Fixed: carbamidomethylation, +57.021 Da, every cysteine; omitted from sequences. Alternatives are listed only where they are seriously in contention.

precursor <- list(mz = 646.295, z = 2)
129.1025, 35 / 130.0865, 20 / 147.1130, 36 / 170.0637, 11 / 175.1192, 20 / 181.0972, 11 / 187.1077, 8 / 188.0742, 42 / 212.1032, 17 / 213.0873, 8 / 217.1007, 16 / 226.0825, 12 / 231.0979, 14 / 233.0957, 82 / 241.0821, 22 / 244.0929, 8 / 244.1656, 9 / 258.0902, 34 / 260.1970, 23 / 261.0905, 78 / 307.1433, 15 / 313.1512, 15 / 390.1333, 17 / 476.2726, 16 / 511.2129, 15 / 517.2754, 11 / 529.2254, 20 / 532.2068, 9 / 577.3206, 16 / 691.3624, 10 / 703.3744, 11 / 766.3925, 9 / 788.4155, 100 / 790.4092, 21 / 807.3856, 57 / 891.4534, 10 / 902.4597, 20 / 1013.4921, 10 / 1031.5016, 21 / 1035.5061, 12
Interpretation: MEENPNTSEIK (confident)
Molecular formula: C52H86N14O22S
Calculated monoisotopic mass: 1290.5762 Da
Matched intensity: 60%
Backbone bonds with an ion: 8 of 10
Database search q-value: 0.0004
Protein: SFRICE_013274 (SFRICE_013274, A0A2H1WMB0)
Taxon: Spodoptera frugiperda
Precursor neutral mass: 1290.575 Da
Order taken from the database: M1-E2, S8-E9
Fragment ions: 147.11 (y1), 260.20 (y2), 476.27 (y4), 577.32 (y5), 691.36 (y6), 788.42 (y7), 902.46 (y8), 1031.50 (y9), 261.09 (b2), 390.13 (b3), 129.10 (y1-H2O), 130.09 (y1-NH3), 1013.49 (y9-H2O), 233.10 (a2), 212.10 (internal-NP), 226.08 (internal-EN-H2O), 244.09 (internal-EN), 313.15 (internal-PNT), 529.23 (internal-PNTSE)

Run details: Species listed for the study: Spodoptera frugiperda and Trichoplusia ni. Experimental condition: strain: Sf21; material: cells; extract: tryptic peptides, high pH reversed-phase prefractionated; method: MaxQuant Andromeda peak list, HCD FTMS. The digest was prepared with trypsin. Fragments with a clear isotope pattern were recalculated as singly charged ions.